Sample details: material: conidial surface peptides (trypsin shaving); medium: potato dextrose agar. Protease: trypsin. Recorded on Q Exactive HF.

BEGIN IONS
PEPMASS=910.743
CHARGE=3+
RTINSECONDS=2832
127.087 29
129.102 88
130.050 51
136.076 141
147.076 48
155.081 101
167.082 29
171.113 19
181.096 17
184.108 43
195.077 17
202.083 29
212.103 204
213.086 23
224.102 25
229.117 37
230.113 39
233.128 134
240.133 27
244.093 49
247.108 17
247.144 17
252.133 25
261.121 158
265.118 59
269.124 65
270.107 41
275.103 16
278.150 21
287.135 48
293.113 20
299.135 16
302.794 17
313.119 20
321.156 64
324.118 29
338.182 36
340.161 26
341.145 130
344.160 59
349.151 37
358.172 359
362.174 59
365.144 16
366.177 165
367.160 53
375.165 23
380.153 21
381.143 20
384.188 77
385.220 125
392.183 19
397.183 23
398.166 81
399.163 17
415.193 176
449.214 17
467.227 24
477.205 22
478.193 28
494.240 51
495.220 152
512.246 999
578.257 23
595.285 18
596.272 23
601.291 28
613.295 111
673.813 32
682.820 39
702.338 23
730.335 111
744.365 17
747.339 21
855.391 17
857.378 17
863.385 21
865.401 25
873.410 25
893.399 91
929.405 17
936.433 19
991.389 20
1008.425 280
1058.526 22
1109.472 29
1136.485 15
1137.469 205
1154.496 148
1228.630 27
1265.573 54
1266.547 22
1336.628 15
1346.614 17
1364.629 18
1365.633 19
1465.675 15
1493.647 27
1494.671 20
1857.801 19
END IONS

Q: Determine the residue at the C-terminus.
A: Glutamine, Q.

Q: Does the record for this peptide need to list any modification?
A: Negative.

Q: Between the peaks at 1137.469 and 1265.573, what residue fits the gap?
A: Gap of 128.104 observed, consistent with residue mass 128.095 for lysine (K).

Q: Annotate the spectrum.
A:
127.087	b2-NH3++
130.050	y1-NH3
136.076	Y immonium
147.076	y1
155.081	int PG
184.108	b3-H2O++
202.083	int SN
212.103	int NP
229.117	int LD
244.093	y2-NH3
247.108	int YT-H2O
252.133	int PGP
261.121	y2
265.118	int YT
269.124	int GPN
275.103	int EY-H2O
293.113	int EY
299.135	int SNP
340.161	y3-H2O
341.145	y3-NH3
344.160	int PYT-H2O
358.172	y3
362.174	int PYT
365.144	int YSN
366.177	int PGPN
375.165	int NPY
385.220	b3
392.183	int VEY
397.183	y4-H2O
398.166	y4-NH3
415.193	y4
495.220	y5-NH3
512.246	y5
595.285	y6-H2O
596.272	y6-NH3
601.291	b5
613.295	y6
673.813	b11-H2O++
682.820	b11++
702.338	a6
730.335	b6
747.339	b12++
855.391	y8-H2O
863.385	b14-H2O++
865.401	a7
873.410	y8
893.399	b7
929.405	b15++
991.389	b8-NH3
1008.425	b8
1109.472	a9
1137.469	b9
1265.573	b10
1336.628	a11
1346.614	b11-H2O
1364.629	b11
1365.633	b11 13C
1465.675	y13
1857.801	b15

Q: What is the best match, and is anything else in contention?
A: RLDESEYDEKVEYSNPYTPGPNQ - almost certain, 99%

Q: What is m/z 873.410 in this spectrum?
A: m/z 873.410 is identified as y8, representing the last 8 residues (PYTPGPNQ), charge 1+.

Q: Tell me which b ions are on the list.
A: b3, b5, b6, b7, b8, b9, b10, b11, b12 and b15.

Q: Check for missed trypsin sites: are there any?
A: Count: 2. Location: after R1 and K10.